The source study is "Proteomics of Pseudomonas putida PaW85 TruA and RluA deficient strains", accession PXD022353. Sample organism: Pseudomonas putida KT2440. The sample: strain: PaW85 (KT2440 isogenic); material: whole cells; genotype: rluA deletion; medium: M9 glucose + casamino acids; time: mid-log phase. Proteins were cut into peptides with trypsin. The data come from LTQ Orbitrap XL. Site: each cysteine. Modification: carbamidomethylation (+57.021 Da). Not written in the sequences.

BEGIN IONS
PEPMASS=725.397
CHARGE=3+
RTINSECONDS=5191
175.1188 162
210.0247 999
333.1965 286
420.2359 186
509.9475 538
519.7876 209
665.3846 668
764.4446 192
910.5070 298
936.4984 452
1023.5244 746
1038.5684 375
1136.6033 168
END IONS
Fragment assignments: 175.1188 y1+ +R, 665.3846 y5+, 333.1965 y5++, 764.4446 y6+ +V, 936.4984 y8+ +GD, 1023.5244 y9+ +S, 1136.6033 y10+ +L, 420.2359 b8++, 910.5070 b9+ +A, 1038.5684 b10+ +Q, 519.7876 b10++
Peptide matches:
* LVRDGINAAQLSGDVPQHKR - 90%
PTMs: none
Cleavages seen: 8 of 19
Observed mass: 2173.169 Da
Order taken from the database: L1-A8, G13-D14, P16-K19